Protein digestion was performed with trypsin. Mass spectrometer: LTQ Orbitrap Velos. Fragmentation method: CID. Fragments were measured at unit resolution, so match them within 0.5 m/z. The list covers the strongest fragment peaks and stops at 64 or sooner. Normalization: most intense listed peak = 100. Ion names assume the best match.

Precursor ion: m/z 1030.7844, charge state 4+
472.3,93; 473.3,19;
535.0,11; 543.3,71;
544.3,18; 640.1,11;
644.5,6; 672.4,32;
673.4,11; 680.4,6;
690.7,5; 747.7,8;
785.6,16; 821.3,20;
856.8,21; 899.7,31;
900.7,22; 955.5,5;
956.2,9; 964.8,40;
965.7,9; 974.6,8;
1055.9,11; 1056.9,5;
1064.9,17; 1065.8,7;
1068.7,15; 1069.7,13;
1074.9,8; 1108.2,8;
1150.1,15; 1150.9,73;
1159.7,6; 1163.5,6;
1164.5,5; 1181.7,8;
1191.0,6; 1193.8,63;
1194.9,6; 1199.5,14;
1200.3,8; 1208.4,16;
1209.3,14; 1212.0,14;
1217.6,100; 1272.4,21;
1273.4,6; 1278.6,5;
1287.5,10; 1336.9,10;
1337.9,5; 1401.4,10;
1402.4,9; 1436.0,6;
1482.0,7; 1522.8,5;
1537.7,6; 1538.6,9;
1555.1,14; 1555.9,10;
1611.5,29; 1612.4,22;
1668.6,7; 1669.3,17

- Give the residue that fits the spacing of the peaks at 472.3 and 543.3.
  Difference 71.0, in line with alanine (A) (residue mass 71.0).

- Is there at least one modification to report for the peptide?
  Yep: an iTRAQ 8-plex tag on the N-terminus and carbamidomethylation on C25.

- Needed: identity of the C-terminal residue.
  Arginine, R.

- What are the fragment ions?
  472.3: y4; 543.3: y5; 672.4: y6; 785.6: y7; 899.7: y8; 1159.7: y10; 644.5: b3; 1068.7: b7; 535.0: b7^2; 640.1: b9^2; 690.7: b10^2; 747.7: b12^2; 821.3: b13^2; 856.8: b14^2; 964.8: b16^2; 1064.9: b18^2; 1108.2: b19^2; 1208.4: b21^2; 1272.4: b22^2; 1336.9: b23^2; 1401.4: b24^2; 1555.1: b26^2; 1611.5: b27^2; 1668.6: b28^2; 1055.9: b18-18^2; 1199.5: b21-18^2; 473.3: y4+i; 544.3: y5+i; 673.4: y6+i; 900.7: y8+i; 1069.7: b7+i

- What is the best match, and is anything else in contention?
  [+304.2054]-LLISHEAPLTGGFASEISSTVQEEC[+57.0215]FLNLEAPISR, very high, 99%

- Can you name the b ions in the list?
  b3, b7, b9, b10, b12, b13, b14, b16, b18, b19, b21, b22, b23, b24, b26, b27 and b28.